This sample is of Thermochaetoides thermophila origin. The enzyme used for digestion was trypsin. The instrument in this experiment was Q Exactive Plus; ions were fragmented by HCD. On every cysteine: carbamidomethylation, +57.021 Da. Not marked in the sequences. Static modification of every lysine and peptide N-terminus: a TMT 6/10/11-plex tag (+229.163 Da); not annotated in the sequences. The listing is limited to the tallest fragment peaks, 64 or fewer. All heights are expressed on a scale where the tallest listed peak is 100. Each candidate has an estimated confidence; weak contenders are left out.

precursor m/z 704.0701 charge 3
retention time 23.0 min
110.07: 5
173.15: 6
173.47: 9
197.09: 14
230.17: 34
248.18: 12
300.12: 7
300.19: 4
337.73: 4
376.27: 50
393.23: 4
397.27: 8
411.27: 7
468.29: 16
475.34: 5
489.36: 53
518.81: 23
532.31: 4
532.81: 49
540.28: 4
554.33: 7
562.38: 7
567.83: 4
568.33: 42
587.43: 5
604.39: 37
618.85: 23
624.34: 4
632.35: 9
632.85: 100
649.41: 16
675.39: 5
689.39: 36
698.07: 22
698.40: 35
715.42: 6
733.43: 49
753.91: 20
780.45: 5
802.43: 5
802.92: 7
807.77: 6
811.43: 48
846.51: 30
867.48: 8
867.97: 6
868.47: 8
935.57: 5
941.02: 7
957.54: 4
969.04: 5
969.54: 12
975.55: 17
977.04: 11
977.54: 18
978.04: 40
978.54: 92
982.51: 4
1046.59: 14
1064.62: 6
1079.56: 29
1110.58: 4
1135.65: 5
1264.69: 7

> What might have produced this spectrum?
1) KSFNEAELEDLK - 99%

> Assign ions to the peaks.
intact tag	230.17
b2++	337.73
y1	376.27
b3++	411.27
b4++	468.29
y2	489.36
b5++	532.81
b6++	568.33
b1	587.43
y3	604.39
b7-NH3++	624.34
b7++	632.85
b8++	689.39
precursor-H2O+++	698.07
precursor-NH3+++	698.40
y4-H2O	715.42
y4	733.43
b9++	753.91
b10-NH3++	802.92
b10++	811.43
y5	846.51
b11++	867.97
b11++ M+1	868.47
b4	935.57
y6-H2O	957.54
y6	975.55
y7	1046.59
b5	1064.62
b6	1135.65
b7	1264.69

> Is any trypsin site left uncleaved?
1 in total, after K1.